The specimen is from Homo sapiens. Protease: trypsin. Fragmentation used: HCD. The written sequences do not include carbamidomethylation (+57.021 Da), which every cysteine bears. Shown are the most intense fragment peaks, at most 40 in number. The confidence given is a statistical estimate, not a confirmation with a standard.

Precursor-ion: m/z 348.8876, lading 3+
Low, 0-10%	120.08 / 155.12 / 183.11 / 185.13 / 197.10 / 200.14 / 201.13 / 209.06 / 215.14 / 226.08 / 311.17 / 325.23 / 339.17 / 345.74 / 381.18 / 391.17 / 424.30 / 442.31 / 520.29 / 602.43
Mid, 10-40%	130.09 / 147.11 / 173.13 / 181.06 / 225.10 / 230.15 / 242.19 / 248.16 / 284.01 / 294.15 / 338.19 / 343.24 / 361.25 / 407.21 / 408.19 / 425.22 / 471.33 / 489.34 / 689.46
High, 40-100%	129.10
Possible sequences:
1. QNLSLKLTK (99%)
Mods: none
Molecular formula: C46H85N13O14
Precursor mass error: +6.8 ppm
Matched intensity: 74%
Organism: Homo sapiens
Precursor neutral mass: 1043.641 Da
Order taken from the database: Q1-L3
Fragment annotation:
- y1-H2O, 129.10
- y1-NH3, 130.09
- y1, 147.11
- internal-LS-CO, 173.13
- internal-LS-H2O, 183.11
- internal-LS, 201.13
- internal-LT, 215.14
- b2-H2O, 225.10
- b2-NH3, 226.08
- y2-H2O, 230.15
- internal-LK, 242.19
- y2, 248.16
- b3-H2O, 338.19
- b3-NH3, 339.17
- y3-H2O, 343.24
- y3, 361.25
- b4-H2O, 425.22
- internal-LSLK, 442.31
- y4-H2O, 471.33
- y4, 489.34
- y5, 602.43
- y6, 689.46